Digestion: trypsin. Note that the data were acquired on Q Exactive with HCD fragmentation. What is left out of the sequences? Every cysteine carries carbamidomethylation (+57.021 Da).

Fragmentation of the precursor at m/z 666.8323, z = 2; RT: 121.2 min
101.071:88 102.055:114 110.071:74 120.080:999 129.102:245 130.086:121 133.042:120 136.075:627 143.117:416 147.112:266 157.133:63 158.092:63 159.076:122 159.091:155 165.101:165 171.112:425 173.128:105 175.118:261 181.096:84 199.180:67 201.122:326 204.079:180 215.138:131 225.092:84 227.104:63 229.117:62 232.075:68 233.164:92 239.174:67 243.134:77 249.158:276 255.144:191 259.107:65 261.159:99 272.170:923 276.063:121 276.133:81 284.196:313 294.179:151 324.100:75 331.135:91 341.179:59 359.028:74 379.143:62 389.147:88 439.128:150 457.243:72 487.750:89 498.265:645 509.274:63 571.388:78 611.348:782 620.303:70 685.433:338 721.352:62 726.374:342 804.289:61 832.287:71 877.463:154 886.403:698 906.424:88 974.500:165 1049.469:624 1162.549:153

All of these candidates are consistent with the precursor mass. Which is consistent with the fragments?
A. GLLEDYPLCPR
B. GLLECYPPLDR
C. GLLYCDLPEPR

GLLYCDLPEPR, labeled C. The b and y ion matches total 6 for A, 5 for B and 10 for C.

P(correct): 99%
Peak annotations: 272.17 y2; 611.35 y5; 886.40 y7; 498.27 y4; 136.08 immonium Y; 1049.47 y8; 171.11 b2; 143.12 a2; 726.37 y6; 201.12 int. DL-CO; 284.20 b3; 175.12 y1; 255.14 y2-NH3; 1162.55 y9; 439.13 int. YCD; 276.06 int. CD; 133.04 immonium C(cam); 102.06 immonium E; 389.15 int. CDL; 324.10 int. YC; 158.09 y1-NH3; 229.12 int. DL